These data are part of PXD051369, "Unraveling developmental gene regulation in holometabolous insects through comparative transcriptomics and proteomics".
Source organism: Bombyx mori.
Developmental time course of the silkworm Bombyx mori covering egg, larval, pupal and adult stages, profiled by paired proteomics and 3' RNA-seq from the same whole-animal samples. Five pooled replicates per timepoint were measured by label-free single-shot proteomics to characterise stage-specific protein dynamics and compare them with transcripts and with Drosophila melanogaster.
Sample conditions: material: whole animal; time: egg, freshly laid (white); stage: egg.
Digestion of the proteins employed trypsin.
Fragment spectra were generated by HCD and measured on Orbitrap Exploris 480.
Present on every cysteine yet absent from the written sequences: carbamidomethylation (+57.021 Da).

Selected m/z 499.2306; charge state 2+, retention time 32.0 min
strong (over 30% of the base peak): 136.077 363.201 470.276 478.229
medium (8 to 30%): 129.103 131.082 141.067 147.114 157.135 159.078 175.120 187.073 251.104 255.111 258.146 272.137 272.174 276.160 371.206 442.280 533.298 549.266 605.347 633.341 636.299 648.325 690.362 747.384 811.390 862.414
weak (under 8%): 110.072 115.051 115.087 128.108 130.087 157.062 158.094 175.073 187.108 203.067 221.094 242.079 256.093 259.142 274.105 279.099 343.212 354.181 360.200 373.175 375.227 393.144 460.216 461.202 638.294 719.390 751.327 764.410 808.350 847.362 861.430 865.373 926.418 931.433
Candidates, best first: {"ADYDSAVEK": "99%"}
Calculated mass: 996.4400 Da
Mass error: +6.7 ppm
Matched intensity: 31%
Backbone bonds with an ion: 7 of 8
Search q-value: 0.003
Measured neutral mass: 996.447 Da
Termini: one end was not made by the enzyme
Peak labels: immonium Y (136.08); a2 (159.08); y6 (648.33); b2 (187.07); y5 (533.30); y1-H2O (129.10); y7 (811.39); y2 (276.16); y1 (147.11); y2-H2O (258.15); y3 (375.23); DSA-H2O internal (256.09); DSA internal (274.11); y1-NH3 (130.09); y8 (926.42); DSAV internal (373.18)